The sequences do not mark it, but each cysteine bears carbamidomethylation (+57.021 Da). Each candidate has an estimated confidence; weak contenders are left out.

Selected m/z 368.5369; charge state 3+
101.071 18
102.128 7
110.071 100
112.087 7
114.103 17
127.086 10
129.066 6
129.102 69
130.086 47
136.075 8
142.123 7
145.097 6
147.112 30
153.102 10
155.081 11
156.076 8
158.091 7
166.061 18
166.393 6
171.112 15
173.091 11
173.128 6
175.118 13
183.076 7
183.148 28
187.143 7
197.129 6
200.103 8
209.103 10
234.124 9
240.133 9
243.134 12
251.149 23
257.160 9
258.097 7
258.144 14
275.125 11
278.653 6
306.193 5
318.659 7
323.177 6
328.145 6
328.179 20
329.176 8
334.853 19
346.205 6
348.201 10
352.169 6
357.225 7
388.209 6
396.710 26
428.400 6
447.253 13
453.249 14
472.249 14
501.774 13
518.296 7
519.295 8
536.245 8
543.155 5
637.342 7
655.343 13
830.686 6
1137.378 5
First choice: TPIHHATAQK
Match confidence: very high
Mods: none | Formula: C48H78N16O14 | Mass error: +0.5 ppm | Bonds covered: 8 of 9 | Measured neutral mass: 1102.589 Da | Order not fixed by the main ion series: A8-Q9
Annotated peaks: imm(Q) = 101.071, imm(H) = 110.071, y1-H2O = 129.102, y1-NH3 = 130.086, y1 = 147.112, a2 = 171.112, y2-H2O = 257.160, y2-NH3 = 258.144, y6(2+) = 328.179, b6(2+) = 329.176, y9(3+) = 334.853, y3 = 346.205, internal PIH = 348.201, internal IHH = 388.209, y7(2+) = 396.710, y4 = 447.253, y8(2+) = 453.249, y9(2+) = 501.774, y5 = 518.296, y6-H2O = 637.342, y6 = 655.343

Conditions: Digestion protease: trypsin. Tandem mass spectra were obtained on Q Exactive by means of HCD fragmentation.